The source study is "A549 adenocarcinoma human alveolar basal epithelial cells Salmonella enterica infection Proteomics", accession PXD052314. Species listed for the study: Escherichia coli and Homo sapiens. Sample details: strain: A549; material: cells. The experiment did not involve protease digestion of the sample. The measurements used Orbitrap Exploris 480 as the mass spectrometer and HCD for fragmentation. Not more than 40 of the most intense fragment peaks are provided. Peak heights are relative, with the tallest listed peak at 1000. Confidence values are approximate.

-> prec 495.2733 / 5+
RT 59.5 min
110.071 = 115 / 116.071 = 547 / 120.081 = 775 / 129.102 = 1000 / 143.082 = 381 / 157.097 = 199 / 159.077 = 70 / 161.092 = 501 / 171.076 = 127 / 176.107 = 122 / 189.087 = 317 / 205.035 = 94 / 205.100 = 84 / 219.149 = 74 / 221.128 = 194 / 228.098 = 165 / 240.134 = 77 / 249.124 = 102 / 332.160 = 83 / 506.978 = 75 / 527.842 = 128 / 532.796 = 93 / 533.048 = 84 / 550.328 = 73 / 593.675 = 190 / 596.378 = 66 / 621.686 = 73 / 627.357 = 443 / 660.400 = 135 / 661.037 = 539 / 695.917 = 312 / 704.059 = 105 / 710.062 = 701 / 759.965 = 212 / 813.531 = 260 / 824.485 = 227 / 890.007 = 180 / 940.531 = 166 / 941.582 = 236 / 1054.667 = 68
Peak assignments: 813.531 -> y8+; 941.582 -> y9+ +Q; 1054.667 -> y10+ +L; 527.842 -> y10++; 660.400 -> y13++ +GAH; 695.917 -> y14++ +A; 759.965 -> y15++ +K; 506.978 -> y15+++; 824.485 -> y16++ +E; 890.007 -> y17++ +M; 593.675 -> y17+++; 940.531 -> y18++ +T; 627.357 -> y18+++; 661.037 -> y19+++ +T; 710.062 -> y20+++ +F; 189.087 -> b2+ +ST; 171.076 -> b2-H2O+; 228.098 -> b3-H2O+; 161.092 -> a2+; 129.102 -> internal-GV-CO; 157.097 -> internal-GV; 159.077 -> internal-TG; 221.128 -> internal-FT-CO; 249.124 -> internal-FT; 110.071 -> imm H; 120.081 -> imm F
Rank 1: STGVFTTMEKAGAHLQGGAKRVII, probability 99%
Modifications: none; Chemical formula: C108H182N32O32S; Calculated mass: 2471.3319 Da; Mass error: -0.7 ppm; Intensity explained: 79%; Backbone bonds with an ion: 12 of 23; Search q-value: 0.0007; Source protein: Glyceraldehyde-3-phosphate dehydrogenase (GAPDH, P04406); Organism: Homo sapiens; Neutral mass: 2471.330 Da